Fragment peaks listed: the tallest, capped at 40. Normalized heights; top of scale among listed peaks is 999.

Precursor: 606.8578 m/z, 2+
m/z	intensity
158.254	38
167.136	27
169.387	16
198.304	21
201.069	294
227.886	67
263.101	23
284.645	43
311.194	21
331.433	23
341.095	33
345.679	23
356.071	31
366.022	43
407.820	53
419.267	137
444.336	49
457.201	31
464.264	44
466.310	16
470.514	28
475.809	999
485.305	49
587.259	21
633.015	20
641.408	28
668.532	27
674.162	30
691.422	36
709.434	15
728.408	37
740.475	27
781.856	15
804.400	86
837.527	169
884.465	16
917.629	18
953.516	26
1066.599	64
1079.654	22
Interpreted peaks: b2 263.10, y8 2+ 419.27, int(LPVR) 466.31, y9 2+ 475.81, y5 485.31, y6 641.41, b6 728.41, y7 740.48, y8 837.53, b9 953.52, b10 1066.60
Leading candidate: FDLPVRPGAIK
Conf.: very strong, 99%
Modifications: none
Chemical formula: C57H93N15O14
Monoisotopic mass: 1211.7026 Da
Share of listed intensity explained: 57%
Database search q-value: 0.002
Observed mass: 1211.701 Da

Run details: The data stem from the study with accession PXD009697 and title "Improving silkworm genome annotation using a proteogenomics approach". The sample was prepared from Bombyx mori. The sample was digested using trypsin. Acquisition was done on LTQ Orbitrap.